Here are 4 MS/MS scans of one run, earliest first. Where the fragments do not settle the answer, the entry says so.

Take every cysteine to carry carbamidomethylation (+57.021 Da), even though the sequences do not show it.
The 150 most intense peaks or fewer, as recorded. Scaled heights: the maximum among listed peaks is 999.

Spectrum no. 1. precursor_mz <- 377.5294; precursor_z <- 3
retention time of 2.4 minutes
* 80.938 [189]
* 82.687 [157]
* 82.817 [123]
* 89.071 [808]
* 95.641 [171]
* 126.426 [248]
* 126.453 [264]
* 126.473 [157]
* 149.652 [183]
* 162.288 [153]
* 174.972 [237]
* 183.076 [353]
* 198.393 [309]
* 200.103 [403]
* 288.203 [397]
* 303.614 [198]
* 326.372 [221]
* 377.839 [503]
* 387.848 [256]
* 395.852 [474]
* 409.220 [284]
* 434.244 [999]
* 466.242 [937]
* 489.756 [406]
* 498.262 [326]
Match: AQNPM[Oxidation]RELR
Estimated probability: 0.60
Precursor neutral mass: 1129.566 Da
Matched peaks: b2-17 at 183.076; b2 at 200.103; y2 at 288.203; y6(2+) at 409.220; y7-64(2+) at 434.244; y7(2+) at 466.242

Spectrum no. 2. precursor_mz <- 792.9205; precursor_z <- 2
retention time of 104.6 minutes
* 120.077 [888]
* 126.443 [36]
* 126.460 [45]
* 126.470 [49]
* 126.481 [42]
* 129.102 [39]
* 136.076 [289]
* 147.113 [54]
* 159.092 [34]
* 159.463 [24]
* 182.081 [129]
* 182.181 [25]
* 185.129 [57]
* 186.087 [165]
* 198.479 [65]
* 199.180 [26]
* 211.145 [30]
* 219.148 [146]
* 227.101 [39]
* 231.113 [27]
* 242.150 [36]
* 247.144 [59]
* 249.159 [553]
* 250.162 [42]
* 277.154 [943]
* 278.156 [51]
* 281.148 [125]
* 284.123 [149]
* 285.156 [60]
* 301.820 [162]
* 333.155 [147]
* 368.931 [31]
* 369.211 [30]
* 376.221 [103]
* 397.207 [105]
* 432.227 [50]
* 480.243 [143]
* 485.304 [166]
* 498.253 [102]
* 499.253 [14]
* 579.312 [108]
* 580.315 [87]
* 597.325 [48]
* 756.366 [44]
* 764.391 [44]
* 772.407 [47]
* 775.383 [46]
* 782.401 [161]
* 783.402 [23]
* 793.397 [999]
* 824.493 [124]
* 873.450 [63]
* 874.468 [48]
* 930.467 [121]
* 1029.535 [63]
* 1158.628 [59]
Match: no confident match
Precursor neutral mass: 1583.826 Da

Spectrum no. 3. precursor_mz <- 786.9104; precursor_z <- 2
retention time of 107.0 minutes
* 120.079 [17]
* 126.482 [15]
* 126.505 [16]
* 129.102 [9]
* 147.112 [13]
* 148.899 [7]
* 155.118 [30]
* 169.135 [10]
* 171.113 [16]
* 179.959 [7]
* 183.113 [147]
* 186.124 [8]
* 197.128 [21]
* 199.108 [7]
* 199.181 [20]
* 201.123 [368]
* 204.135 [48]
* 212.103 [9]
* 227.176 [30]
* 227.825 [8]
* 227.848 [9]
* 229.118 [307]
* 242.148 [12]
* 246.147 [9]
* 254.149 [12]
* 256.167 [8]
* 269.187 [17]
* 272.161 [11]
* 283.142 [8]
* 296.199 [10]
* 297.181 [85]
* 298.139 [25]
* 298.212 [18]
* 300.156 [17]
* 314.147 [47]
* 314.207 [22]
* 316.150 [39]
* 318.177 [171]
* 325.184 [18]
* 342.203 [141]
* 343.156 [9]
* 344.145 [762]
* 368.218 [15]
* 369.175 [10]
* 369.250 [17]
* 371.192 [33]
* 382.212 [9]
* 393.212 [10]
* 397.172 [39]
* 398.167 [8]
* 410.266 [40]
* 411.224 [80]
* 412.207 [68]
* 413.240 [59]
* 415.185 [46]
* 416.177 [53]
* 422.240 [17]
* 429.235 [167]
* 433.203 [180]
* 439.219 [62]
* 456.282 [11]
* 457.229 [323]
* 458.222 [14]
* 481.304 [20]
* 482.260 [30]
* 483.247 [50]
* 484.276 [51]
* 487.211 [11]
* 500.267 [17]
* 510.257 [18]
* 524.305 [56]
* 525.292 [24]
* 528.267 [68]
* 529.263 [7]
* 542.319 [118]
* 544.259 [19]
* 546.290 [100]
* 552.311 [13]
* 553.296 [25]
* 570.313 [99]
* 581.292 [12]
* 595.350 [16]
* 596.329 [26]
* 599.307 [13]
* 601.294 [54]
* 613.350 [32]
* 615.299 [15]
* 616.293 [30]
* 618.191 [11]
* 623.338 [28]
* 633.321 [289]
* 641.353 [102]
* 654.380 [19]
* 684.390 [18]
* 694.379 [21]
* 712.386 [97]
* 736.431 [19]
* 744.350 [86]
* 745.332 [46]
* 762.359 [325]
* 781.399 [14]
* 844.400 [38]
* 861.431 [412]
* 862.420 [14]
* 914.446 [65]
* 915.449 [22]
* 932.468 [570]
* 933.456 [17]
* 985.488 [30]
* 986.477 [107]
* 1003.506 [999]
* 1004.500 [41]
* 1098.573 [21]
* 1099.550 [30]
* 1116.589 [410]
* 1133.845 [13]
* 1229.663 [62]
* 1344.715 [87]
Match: none found
Precursor neutral mass: 1571.806 Da
Some peaks fit a peptide that may have been co-isolated: NLDLLAAVESLDNGK, charge 2, m/z 786.42; its peaks: y1 at 147.112; y2 at 204.135; y3 at 318.177; y4 at 433.203; y5 at 546.290; y6 at 633.321; y7 at 762.359; y8 at 861.431; y9 at 932.468; y10 at 1003.506; y11 at 1116.589

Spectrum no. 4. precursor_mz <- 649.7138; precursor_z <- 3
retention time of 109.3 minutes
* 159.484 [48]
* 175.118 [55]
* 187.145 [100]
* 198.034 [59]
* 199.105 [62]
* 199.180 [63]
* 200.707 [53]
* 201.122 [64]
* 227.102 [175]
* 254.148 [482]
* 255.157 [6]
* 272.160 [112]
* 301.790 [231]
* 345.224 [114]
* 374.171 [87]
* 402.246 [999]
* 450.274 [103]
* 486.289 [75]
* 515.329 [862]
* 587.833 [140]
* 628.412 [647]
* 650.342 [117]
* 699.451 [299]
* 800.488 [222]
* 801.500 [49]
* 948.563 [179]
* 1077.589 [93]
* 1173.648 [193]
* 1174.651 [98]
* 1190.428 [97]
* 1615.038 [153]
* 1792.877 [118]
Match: no reliable match
Precursor neutral mass: 1946.120 Da

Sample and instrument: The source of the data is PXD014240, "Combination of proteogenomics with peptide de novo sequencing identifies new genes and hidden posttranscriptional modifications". Species: Sordaria macrospora. Sample details: strain: R19027 (wild type); genotype: wild type; genome: PRJNA391581; material: mycelium; time: 7 days; medium: BMM liquid medium; method: trypsin digestion, pH 8. Digest: trypsin.